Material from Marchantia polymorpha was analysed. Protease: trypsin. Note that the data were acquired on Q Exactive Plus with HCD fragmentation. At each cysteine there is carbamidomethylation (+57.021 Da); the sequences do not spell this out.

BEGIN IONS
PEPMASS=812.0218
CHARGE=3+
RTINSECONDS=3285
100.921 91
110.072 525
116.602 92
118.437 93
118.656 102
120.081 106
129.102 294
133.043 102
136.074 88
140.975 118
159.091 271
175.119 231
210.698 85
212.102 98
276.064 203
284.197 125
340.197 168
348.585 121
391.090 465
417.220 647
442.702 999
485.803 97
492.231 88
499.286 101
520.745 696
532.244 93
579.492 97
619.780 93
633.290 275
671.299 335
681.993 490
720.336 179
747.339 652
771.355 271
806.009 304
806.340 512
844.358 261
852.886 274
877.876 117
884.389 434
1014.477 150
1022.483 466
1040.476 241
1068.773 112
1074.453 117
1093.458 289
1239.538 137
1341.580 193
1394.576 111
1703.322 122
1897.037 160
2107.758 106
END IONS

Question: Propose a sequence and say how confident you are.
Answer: CDDPNKYTVWDGVHNTDAGNR
Match confidence: almost certain, 99%

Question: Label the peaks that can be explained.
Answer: 110.072 -> H immonium; 133.043 -> a1; 136.074 -> Y immonium; 159.091 -> W immonium; 175.119 -> y1; 212.102 -> int(PN); 276.064 -> b2; 340.197 -> int(PNK); 391.090 -> b3; 417.220 -> y4; 442.702 -> y8++; 492.231 -> y9++; 520.745 -> y10++; 532.244 -> y5; 633.290 -> y6; 671.299 -> y12++; 681.993 -> y18+++; 720.336 -> y19+++; 747.339 -> y7; 771.355 -> y14++; 806.009 -> p-H2O+++; 806.340 -> p-NH3+++; 844.358 -> b14++; 852.886 -> y15++; 884.389 -> y8; 1022.483 -> y18++; 1040.476 -> y10; 1093.458 -> b9; 1341.580 -> y12; 1394.576 -> b11